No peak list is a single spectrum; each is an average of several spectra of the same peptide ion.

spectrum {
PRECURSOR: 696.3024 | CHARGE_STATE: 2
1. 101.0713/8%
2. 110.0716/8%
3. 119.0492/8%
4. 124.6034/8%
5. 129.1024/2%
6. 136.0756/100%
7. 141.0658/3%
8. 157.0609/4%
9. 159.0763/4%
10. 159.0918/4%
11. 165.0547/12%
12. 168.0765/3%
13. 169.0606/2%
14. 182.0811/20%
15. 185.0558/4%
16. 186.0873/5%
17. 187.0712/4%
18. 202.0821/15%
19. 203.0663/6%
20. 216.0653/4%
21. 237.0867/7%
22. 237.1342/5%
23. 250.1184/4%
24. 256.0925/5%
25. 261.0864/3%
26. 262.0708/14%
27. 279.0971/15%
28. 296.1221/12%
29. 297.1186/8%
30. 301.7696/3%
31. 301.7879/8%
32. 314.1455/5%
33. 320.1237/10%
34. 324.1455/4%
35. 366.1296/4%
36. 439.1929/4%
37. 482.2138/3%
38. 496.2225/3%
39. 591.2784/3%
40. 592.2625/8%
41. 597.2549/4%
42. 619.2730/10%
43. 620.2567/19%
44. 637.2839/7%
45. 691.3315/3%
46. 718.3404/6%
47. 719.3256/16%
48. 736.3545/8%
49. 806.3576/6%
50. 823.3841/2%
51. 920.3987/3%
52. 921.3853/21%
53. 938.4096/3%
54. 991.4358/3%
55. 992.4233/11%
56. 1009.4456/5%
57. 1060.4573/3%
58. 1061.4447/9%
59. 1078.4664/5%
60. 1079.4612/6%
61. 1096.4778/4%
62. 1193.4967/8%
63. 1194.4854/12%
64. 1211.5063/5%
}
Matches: {"QGQWHVSDASNY": "99%"}
PTMs: none; Elemental formula: C60H82N18O21; Monoisotopic mass: 1390.5902 Da; Explained intensity: 75%; From protein: D-alanine--D-alanine ligase A (ddlA, P0A6J8)
Ion assignments: 182.0811 y1, 296.1221 y2, 1078.4664 y9, 186.0873 b2, 314.1455 b3, 637.2839 b5, 736.3545 b6, 823.3841 b7, 938.4096 b8, 1009.4456 b9, 1096.4778 b10, 279.0971 y2-NH3, 366.1296 y3-NH3, 1060.4573 y9-H2O, 168.0765 b2-H2O, 169.0606 b2-NH3, 297.1186 b3-NH3, 482.2138 b4-H2O, 619.2730 b5-H2O, 620.2567 b5-NH3, 718.3404 b6-H2O, 719.3256 b6-NH3, 806.3576 b7-NH3, 920.3987 b8-H2O, 921.3853 b8-NH3, 991.4358 b9-H2O, 992.4233 b9-NH3, 496.2225 b9-H2O^2+, 1079.4612 b10-NH3, 1193.4967 b11-NH3, 597.2549 b11-NH3^2+, 101.0713 a1, 141.0658 int AS-H2O, 159.0763 int AS, 185.0558 int SD-H2O, 187.0712 int DA, 202.0821 int SN, 203.0663 int SD, 237.1342 int HV, 324.1455 int WH, 439.1929 int HVSD, 110.0716 immonium H, 136.0756 immonium Y, 159.0918 immonium W

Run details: Sample from Escherichia coli. The experiment used HCD for fragmentation.